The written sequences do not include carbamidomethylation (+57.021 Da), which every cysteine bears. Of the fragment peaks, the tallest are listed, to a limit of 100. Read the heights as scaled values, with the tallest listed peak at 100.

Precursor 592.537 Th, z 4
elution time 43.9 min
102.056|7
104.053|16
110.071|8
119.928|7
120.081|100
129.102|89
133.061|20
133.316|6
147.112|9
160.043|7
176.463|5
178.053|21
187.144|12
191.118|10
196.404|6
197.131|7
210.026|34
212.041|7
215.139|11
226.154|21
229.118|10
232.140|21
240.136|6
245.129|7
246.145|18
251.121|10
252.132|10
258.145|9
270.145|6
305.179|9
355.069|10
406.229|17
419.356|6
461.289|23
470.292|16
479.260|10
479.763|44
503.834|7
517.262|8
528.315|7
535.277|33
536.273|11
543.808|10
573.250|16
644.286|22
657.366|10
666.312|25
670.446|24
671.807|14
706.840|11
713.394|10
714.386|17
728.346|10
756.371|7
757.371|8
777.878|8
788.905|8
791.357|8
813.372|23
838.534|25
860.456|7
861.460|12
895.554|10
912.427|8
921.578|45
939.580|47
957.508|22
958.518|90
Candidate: KEEGEAFAR[Deamidated]EHGLVFMETSAK
Confidence: 0.70
Measured neutral mass: 2366.119 Da
Peak assignments: y1 at 147.112; y3 at 305.179; y4 at 406.229; y5 at 535.277; y6 at 666.312; y7 at 813.372; b2 at 258.145; b5 at 573.250; b6 at 644.286; b7 at 791.357; b12 2+ at 671.807; b13 2+ at 728.346; b14 2+ at 777.878; y1-H2O at 129.102; y5-H2O at 517.262; b2-H2O at 240.136; imm E at 102.056; imm M at 104.053; imm H at 110.071; imm F at 120.081

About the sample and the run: Cleavage enzyme: trypsin. Setup: Q Exactive, HCD.